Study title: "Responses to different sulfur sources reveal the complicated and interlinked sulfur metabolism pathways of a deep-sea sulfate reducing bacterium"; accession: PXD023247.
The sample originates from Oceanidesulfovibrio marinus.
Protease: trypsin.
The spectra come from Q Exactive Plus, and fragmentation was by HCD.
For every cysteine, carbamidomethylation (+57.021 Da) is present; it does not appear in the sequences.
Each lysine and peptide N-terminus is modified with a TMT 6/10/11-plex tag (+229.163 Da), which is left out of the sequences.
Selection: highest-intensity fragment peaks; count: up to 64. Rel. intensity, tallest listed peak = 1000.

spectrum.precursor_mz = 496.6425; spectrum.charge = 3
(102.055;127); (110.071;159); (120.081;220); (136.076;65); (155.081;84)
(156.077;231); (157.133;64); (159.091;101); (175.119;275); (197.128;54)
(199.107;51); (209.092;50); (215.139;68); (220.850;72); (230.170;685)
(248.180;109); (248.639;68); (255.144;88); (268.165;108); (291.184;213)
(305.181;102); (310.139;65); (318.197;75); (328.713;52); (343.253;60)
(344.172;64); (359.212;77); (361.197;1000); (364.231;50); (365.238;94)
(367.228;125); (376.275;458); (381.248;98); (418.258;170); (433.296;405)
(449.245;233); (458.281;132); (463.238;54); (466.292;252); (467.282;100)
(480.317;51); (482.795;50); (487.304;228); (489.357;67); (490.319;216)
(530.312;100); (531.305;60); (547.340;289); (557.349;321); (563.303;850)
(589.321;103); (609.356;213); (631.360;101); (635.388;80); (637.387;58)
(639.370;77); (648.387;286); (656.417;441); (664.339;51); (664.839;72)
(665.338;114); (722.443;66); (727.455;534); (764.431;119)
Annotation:
- 102.055: Imm-E
- 230.170: cleaved tag
- 359.212: b1
- 376.275: y1
- 433.296: y2
- 458.281: b2
- 466.292: y7^2
- 530.312: y3-NH3
- 547.340: y3
- 557.349: b3
- 631.360: y4-NH3
- 648.387: y4
- 656.417: b4
- 727.455: b5
Peptide: EVVVAITNGK
Chance of being right: 90%
Mods: only the fixed ones
Formula: C61[13C]8H120N14[15N]2O19
Precursor mass error: -4.6 ppm
Cleavages seen: 9 of 9
Neutral mass: 1486.906 Da